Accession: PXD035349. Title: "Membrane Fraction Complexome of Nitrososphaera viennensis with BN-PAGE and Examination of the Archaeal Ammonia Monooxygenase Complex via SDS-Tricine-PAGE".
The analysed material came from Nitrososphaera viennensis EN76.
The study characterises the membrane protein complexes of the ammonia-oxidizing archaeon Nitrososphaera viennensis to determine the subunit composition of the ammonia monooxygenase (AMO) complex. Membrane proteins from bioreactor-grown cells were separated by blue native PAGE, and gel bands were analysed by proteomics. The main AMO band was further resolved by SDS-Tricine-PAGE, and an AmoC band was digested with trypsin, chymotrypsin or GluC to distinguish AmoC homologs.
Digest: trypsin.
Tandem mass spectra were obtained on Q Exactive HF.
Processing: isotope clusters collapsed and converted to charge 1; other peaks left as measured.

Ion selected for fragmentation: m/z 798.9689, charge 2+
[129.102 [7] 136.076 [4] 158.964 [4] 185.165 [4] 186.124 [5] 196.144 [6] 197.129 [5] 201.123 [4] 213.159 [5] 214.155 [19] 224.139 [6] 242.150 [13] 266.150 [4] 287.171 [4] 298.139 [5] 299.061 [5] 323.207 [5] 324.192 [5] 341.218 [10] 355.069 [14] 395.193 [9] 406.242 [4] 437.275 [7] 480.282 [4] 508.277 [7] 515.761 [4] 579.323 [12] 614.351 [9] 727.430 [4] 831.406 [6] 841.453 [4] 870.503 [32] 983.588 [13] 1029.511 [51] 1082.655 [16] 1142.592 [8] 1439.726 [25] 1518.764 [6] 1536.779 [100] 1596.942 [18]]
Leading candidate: DITGKVLPGDIISIR
Estimated confidence: low, 60%
Precursor neutral mass: 1595.923 Da
Fragment matches:
- 870.503: y8
- 983.588: y9
- 1082.655: y10
- 614.351: b6
- 727.430: b7
- 201.123: a2